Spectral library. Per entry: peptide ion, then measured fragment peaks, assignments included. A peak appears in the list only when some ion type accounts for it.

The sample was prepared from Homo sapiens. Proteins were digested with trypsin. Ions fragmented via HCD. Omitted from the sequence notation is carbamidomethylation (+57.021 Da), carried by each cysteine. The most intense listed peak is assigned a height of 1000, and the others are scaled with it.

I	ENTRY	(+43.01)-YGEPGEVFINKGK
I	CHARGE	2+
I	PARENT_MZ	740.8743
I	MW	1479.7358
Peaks
* 129.102  253 (y1-H2O)
* 136.076  413 (imm. Y)
* 155.082  137 (PG internal)
* 159.077  89 (GE-CO internal)
* 179.082  571 (a1)
* 187.071  230 (GE internal)
* 204.134  147 (y2)
* 207.076  361 (b1)
* 243.145  172 (NK internal)
* 264.098  645 (b2)
* 284.124  478 (GEP internal)
* 286.140  76 (GEV internal)
* 332.229  172 (y3)
* 383.192  385 (PGEV internal)
* 429.244  86 (y4-NH3)
* 446.272  380 (y4)
* 530.261  327 (PGEVF internal)
* 544.808  1000 (y10^2)
* 559.356  265 (y5)
* 600.324  67 (y11-H2O^2)
* 643.344  117 (PGEVFI internal)
* 706.424  512 (y6)
* 805.492  208 (y7)
* 934.536  123 (y8)
* 991.557  320 (y9)
* 1071.585  71 (y10-NH3)
* 1088.609  875 (y10)
* 1274.684  87 (y12)
Estimated probability: 0.99

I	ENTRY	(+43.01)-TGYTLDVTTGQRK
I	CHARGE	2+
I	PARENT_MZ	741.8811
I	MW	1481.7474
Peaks
* 129.102  124 (y1-H2O)
* 130.086  51 (y1-NH3)
* 136.076  791 (imm. Y)
* 145.061  80 (b1)
* 147.113  73 (y1)
* 159.076  50 (TG internal)
* 184.072  186 (b2-H2O)
* 187.144  94 (TL-CO internal)
* 215.138  66 (TL internal)
* 237.123  48 (YT-CO internal)
* 265.118  106 (YT internal)
* 304.129  156 (GYT-H2O internal)
* 322.139  204 (GYT internal)
* 330.166  117 (TLD internal)
* 337.150  256 (a3)
* 365.145  277 (b3)
* 448.182  324 (b4-H2O)
* 466.192  198 (b4)
* 488.293  177 (y4)
* 493.228  48 (YTLD internal)
* 509.288  93 (y9^2)
* 559.810  107 (y10^2)
* 561.266  78 (b5-H2O)
* 589.341  249 (y5)
* 641.342  57 (y11^2)
* 669.854  78 (y12^2)
* 673.362  62 (y6-NH3)
* 690.388  672 (y6)
* 789.457  618 (y7)
* 886.473  49 (y8-H2O)
* 887.457  85 (y8-NH3)
* 904.483  1000 (y8)
* 1000.542  51 (y9-NH3)
* 1017.568  600 (y9)
* 1100.605  60 (y10-H2O)
* 1118.615  713 (y10)
* 1281.673  50 (y11)
* 1338.697  139 (y12)
Estimated probability: 0.99